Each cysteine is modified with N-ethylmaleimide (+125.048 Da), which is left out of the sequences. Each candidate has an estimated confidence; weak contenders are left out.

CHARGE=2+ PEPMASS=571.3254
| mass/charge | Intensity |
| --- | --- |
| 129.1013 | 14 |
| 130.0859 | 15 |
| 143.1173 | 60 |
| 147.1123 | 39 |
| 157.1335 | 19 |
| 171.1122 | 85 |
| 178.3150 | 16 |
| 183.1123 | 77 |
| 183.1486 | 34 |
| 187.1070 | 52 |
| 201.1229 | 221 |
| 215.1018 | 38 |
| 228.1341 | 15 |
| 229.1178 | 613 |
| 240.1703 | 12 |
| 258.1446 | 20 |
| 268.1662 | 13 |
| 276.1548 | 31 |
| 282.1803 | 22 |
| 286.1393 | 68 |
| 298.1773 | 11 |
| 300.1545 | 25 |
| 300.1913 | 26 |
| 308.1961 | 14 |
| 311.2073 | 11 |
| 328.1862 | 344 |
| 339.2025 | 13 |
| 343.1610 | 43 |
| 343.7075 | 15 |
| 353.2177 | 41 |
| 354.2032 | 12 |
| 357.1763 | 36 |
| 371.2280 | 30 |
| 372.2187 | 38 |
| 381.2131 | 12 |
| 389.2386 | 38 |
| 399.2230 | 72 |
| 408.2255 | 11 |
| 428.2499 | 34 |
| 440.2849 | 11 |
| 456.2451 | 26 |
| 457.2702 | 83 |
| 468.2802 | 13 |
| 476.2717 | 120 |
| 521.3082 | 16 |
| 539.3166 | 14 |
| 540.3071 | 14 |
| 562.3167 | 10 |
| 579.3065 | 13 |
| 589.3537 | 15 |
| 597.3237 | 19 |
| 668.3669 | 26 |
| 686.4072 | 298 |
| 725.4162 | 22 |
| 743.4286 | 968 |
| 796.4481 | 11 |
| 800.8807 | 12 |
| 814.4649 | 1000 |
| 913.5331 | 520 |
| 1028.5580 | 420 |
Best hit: IDVAGPISLEK
Confidence: 0.99
Mods: none
Molecular formula: C51H88N12O17
Matched intensity: 92%
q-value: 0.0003
Residues the ladder does not order: none
Explained peaks:
147.1123	y1
276.1548	y2
389.2386	y3
476.2717	y4
589.3537	y5
686.4072	y6
343.7075	y6++
743.4286	y7
372.2187	y7++
814.4649	y8
913.5331	y9
457.2702	y9++
1028.5580	y10
229.1178	b2
328.1862	b3
399.2230	b4
456.2451	b5
129.1013	y1-H2O
130.0859	y1-NH3
258.1446	y2-H2O
371.2280	y3-H2O
725.4162	y7-H2O
796.4481	y8-H2O
381.2131	b4-H2O
201.1229	a2
300.1913	a3
428.2499	a5
562.3167	precursor-H2O++
143.1173	internal VA-CO
171.1122	internal VA
187.1070	internal DV-CO
215.1018	internal DV
228.1341	internal VAG
268.1662	internal GPI
286.1393	internal DVA
298.1773	internal PIS
339.2025	internal AGPI
343.1610	internal DVAG

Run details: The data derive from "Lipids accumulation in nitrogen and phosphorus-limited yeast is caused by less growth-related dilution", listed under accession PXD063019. Species listed for the study: Yarrowia lipolytica and Rhodotorula toruloides. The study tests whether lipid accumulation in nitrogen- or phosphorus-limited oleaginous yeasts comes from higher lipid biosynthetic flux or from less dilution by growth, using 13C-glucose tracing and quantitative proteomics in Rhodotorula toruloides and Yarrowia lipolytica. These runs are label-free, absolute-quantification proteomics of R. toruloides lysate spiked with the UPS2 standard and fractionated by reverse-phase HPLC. Sample conditions: strain: IFO0880; material: cells; method: label-free data-dependent acquisition, Orbitrap Fusion Lumos. Peptides were generated by digestion with trypsin. The experiment used HCD for fragmentation.